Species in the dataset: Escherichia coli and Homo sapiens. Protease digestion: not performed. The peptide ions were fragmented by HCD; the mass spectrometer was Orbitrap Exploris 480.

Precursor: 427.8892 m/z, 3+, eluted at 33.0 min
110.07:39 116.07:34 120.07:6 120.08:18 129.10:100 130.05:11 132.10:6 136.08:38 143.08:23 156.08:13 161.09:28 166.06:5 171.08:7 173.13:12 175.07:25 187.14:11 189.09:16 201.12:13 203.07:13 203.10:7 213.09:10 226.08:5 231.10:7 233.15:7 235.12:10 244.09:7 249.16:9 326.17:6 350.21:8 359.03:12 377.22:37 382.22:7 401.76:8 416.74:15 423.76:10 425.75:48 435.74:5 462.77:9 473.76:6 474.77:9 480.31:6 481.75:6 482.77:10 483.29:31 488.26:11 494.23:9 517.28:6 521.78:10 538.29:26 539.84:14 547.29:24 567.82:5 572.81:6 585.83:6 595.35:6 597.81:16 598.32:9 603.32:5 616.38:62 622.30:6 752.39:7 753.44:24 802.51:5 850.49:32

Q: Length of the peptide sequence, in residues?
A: 12 residues in total.

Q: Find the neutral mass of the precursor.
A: 1280.646 Da, found by subtracting 1.00728 from the m/z and multiplying the difference by 3.

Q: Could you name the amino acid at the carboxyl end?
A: Leucine or isoleucine, symbol L/I.

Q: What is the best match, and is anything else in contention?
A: STENPHGARLSL - 0.99

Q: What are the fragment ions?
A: y6 = 616.38; y8^2 = 425.75; imm. H = 110.07; y7^2 = 377.22; y8 = 850.49; a2 = 161.09; y10-18^2 = 538.29; y7 = 753.44; y10^2 = 547.29; b2 = 189.09; y8-18^2 = 416.74; y2-18 = 201.12; int. PH = 235.12; y9^2 = 482.77; int. TE-18 = 213.09; int. TE = 231.10; b2-18 = 171.08; int. EN = 244.09; int. TE-28 = 203.10; y1 = 132.10; y9-18^2 = 473.76; int. EN-18 = 226.08

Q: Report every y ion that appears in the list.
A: y1, y6, y7, y8, y9 and y10.

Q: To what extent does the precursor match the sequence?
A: Taking 427.8897 as the calculated m/z, the error equals -1.2 ppm.

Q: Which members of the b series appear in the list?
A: b2.